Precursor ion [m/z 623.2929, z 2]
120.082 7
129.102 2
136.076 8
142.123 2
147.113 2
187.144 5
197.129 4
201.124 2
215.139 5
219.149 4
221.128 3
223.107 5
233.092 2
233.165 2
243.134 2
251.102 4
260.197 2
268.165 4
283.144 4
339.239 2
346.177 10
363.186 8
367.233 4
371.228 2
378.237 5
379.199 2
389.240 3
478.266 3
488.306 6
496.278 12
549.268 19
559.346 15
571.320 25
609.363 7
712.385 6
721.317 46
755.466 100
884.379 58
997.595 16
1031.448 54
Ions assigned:
mz,ion
147.113,y1
363.186,y3
549.268,y4
721.317,y6
884.379,y7
1031.448,y8
215.139,b2
129.102,y1-H2O
197.129,b2-H2O
187.144,a2
120.082,Imm-F
136.076,Imm-Y
Suggested sequence: LTFYGN[Deamidated]WSEK
Estimated confidence: 98%
Runners-up: none
Chemical formula: C59H80N12O18; Precursor mass error: -0.1 ppm; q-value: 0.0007; From protein: Spondin-1 (SPON1, Q9HCB6); Protein's organism: Homo sapiens; Precursor neutral mass: 1244.571 Da; Residues whose order the peaks leave open: L1-T2, G5-N6, S8-E9

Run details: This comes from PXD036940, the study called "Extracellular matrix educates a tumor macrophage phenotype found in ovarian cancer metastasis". The sample was taken from Homo sapiens. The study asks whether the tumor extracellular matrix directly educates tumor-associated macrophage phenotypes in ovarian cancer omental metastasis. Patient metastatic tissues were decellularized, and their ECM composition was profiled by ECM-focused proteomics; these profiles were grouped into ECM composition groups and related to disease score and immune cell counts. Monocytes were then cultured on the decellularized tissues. Proteins were proteolysed with trypsin. Instrument for these spectra: Q Exactive.